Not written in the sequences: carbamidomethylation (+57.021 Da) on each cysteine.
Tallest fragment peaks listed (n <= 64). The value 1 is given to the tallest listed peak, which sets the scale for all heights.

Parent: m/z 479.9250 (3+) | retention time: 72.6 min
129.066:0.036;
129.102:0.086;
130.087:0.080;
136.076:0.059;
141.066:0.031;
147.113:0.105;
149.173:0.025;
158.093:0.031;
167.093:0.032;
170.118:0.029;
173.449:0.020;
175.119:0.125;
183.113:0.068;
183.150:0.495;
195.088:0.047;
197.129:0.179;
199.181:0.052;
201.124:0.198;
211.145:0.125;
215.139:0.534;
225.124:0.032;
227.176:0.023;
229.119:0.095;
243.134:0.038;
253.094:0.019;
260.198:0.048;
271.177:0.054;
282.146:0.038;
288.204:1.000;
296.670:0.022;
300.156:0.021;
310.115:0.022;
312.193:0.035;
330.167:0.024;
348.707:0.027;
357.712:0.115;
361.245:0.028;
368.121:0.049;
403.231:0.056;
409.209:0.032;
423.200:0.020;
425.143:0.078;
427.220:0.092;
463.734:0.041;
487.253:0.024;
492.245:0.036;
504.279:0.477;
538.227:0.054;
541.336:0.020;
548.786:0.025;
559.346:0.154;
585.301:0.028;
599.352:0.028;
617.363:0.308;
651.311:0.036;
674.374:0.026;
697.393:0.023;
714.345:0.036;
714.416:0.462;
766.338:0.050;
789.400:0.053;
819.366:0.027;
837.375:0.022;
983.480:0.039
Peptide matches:
  LDILGHDDPTTIK: secure
Modified residues: none
Intensity explained: 16%
Cleavages seen: 10 of 12
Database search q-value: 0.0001
Protein: DNA polymerase III PolC-type (polC, D5RFY0)
Neutral mass: 1436.753 Da
Order taken from the database: L1-D2, P9-T10
Explained peaks: 129.102 (y1-H2O); 130.087 (y1-NH3); 147.113 (y1); 201.124 (a2); 229.119 (b2); 260.198 (y2); 361.245 (y3); 463.734 (y8^2+); 492.245 (y9^2+); 541.336 (y5-H2O); 548.786 (y10^2+); 559.346 (y5); 674.374 (y6); 789.400 (y7); 983.480 (y9)

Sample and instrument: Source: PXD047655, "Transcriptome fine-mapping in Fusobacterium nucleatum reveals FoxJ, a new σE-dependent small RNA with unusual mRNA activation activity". The sample originates from Fusobacterium nucleatum subsp. nucleatum ATCC 23726. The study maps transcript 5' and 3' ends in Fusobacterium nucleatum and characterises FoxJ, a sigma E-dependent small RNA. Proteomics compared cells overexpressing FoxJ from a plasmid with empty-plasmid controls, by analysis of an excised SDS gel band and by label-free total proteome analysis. Sample details: strain: ATCC 23726; material: cells; genome: NZ_CP028109.1. Proteolysis was carried out with trypsin. Measured on Orbitrap Fusion (HCD).